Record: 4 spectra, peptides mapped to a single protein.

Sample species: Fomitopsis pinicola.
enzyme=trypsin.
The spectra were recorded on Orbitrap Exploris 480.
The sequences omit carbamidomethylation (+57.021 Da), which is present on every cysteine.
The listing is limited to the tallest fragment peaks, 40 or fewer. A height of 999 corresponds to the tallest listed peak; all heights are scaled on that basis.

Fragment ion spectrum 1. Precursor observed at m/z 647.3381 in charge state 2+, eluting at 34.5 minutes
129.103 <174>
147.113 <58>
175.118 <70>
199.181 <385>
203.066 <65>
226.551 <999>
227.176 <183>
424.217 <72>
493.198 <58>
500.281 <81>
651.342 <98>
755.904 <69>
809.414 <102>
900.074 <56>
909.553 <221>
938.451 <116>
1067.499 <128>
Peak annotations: 147.113 (y(1)+ +K), 424.217 (y(3)+ +YN), 651.342 (y(6)+ +GAV), 809.414 (y(8)+ +GT), 938.451 (y(9)+ +E), 1067.499 (y(10)+ +E), 227.176 (b(2)+ +LL), 129.103 (y(1)-H2O+), 199.181 (a(2)+)
Call: LLEEGTGAVYNK
Conf.: very high, 99%
Lower-ranked matches: none found

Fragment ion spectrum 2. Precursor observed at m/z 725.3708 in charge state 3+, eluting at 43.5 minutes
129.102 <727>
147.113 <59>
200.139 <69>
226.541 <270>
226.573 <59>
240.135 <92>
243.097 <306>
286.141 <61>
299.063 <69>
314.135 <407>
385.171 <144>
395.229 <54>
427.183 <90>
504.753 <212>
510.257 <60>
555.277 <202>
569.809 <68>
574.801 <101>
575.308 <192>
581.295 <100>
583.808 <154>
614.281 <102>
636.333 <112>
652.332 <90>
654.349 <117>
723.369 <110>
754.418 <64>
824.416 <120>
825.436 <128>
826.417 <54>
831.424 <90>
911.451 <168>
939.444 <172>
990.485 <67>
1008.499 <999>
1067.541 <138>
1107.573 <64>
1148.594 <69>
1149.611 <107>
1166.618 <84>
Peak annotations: 147.113 (y(1)+ +K), 395.229 (y(3)+ +FT), 510.257 (y(4)+ +D), 581.295 (y(5)+ +A), 652.332 (y(6)+ +A), 723.369 (y(7)+ +A), 824.416 (y(8)+ +T), 911.451 (y(9)+ +S), 1008.499 (y(10)+ +P), 504.753 (y(10)++), 1107.573 (y(11)+ +V), 831.424 (y(16)++), 243.097 (b(2)+ +[Acetyl]-AE), 314.135 (b(3)+ +A), 385.171 (b(4)+ +A), 939.444 (b(9)+), 1067.541 (b(10)+ +K), 1166.618 (b(11)+ +V), 583.808 (b(11)++), 129.102 (y(1)-H2O+), 990.485 (y(10)-H2O+), 1148.594 (b(11)-H2O+), 574.801 (b(11)-H2O++), 286.141 (a(3)+), 200.139 (internal AK), 427.183 (internal PAEE), 555.277 (internal PAEEK), 654.349 (internal PAEEKV)
Call: [Acetyl]-AEAAKPAEEKVPSTAAADFTK
Conf.: very high, 99%
Lower-ranked matches: none found

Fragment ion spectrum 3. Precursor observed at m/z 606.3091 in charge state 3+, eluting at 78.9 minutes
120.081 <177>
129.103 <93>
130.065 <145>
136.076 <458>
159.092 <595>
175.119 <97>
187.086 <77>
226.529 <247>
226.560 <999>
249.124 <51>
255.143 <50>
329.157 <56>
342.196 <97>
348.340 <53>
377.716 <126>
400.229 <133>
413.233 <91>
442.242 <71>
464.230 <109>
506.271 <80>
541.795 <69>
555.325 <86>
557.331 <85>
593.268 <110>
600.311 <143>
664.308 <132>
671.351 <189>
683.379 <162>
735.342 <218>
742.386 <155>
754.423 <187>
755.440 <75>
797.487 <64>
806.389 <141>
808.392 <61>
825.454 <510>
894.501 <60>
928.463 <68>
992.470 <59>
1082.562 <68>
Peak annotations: 175.119 (y(1)+ +R), 464.230 (y(4)+ +AAM[Oxidation]), 593.268 (y(5)+ +E), 664.308 (y(6)+ +A), 735.342 (y(7)+ +A), 806.389 (y(8)+ +A), 992.470 (y(9)+ +W), 442.242 (b(4)+), 555.325 (b(5)+ +L), 683.379 (b(6)+ +Q), 342.196 (b(6)++), 754.423 (b(7)+ +A), 377.716 (b(7)++), 825.454 (b(8)+ +A), 413.233 (b(8)++), 506.271 (b(9)++ +W), 1082.562 (b(10)+ +A), 541.795 (b(10)++), 400.229 (y(4)-CH4SO+), 671.351 (y(7)-CH4SO+), 742.386 (y(8)-CH4SO+), 928.463 (y(9)-CH4SO+), 600.311 (precursor-H2O+++), 159.092 (immonium W)
Call: RADVLQAAWAAAEAAM[Oxidation]R
Conf.: very high, 99%
Lower-ranked matches: none found

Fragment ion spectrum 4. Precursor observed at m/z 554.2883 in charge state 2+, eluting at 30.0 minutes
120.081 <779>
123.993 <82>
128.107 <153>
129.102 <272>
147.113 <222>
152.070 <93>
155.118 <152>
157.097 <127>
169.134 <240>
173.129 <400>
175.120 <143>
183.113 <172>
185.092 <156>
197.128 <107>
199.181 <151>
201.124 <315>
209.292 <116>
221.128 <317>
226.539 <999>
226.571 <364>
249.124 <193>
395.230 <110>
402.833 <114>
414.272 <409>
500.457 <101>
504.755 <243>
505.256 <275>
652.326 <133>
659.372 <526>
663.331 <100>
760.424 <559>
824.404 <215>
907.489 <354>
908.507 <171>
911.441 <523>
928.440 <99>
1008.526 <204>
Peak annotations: 147.113 (y(1)+ +K), 395.230 (y(3)+ +FT), 652.326 (y(6)+ +AAD), 824.404 (y(8)+ +TA), 911.441 (y(9)+ +S), 504.755 (y(10)++ +P), 197.128 (b(2)+ +VP), 129.102 (y(1)-H2O+), 169.134 (a(2)+), 120.081 (immonium F), 505.256 (y(10)++ isotope)
Call: VPSTAAADFTK
Conf.: very high, 99%
Lower-ranked matches: none found
Probably mixed in: VTFTGSTPVAK, charge 2, m/z 554.31; its peaks: 201.124 (b(2)+), 414.272 (y(4)+), 659.372 (y(7)+), 760.424 (y(8)+), 907.489 (y(9)+)

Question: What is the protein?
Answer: Peptidase M24 domain-containing protein (FOMPIDRAFT_1023315, S8FTC9, Fomitopsis schrenkii).

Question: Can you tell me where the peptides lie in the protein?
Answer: AEAAKPAEEKVPSTAAADFTK (2-22), VPSTAAADFTK (12-22), LLEEGTGAVYNK (57-68), RADVLQAAWAAAEAAMR (146-162).

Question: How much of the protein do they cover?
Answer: Coverage 13% (50/393 residues).